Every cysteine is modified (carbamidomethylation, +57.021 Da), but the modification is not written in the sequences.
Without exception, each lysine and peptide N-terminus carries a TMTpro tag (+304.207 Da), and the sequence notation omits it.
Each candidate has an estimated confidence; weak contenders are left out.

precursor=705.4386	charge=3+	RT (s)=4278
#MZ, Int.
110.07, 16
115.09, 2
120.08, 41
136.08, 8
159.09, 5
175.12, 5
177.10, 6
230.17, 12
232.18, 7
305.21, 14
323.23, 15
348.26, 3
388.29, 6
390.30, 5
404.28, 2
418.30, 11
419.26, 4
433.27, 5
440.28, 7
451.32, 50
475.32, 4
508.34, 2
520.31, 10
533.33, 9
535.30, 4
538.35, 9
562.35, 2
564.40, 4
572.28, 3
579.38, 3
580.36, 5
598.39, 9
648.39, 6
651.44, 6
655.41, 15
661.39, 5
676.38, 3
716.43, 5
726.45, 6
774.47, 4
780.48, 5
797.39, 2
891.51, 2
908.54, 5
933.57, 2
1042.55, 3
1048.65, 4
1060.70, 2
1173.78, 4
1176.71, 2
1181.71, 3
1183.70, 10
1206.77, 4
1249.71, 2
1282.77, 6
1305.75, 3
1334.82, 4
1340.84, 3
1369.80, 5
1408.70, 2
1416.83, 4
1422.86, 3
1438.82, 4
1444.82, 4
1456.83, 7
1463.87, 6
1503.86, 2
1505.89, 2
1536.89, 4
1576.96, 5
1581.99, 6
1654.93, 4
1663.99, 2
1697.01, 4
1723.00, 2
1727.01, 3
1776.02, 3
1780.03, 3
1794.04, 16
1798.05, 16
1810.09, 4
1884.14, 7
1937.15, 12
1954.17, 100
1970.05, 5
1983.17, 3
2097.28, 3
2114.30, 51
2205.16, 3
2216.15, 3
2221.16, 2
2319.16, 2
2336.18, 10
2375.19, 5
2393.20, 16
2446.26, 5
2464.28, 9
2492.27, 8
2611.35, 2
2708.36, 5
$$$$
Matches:
1. IDQLKQELSK (99%)
Modifications: only the fixed ones
Monoisotopic mass: 2113.2928 Da
Intensity explained: 27%
Cleavages seen: 9 of 9
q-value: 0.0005
Observed mass: 2113.294 Da
Interpreted peaks: 305.21 [cleaved tag], 390.30 [a1], 418.30 [b1], 451.32 [y1], 533.33 [b2], 538.35 [y2], 651.44 [y3], 661.39 [b3], 774.47 [b4], 780.48 [y4], 891.51 [y5-NH3], 908.54 [y5], 1206.77 [b5], 1334.82 [b6], 1340.84 [y6], 1463.87 [b7], 1576.96 [b8], 1581.99 [y8], 1663.99 [b9], 1697.01 [y9], 2114.30 [precursor]

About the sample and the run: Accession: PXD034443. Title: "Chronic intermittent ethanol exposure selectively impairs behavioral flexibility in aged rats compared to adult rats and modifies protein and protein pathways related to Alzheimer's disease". The sample under study is from Rattus norvegicus. Sample conditions: material: hippocampus; time: aged (70 weeks old at start); tmt mix: ethanol gavage and water gavage rats; fraction: 13. Protein cleavage by trypsin. The peptides were measured on Q Exactive HF.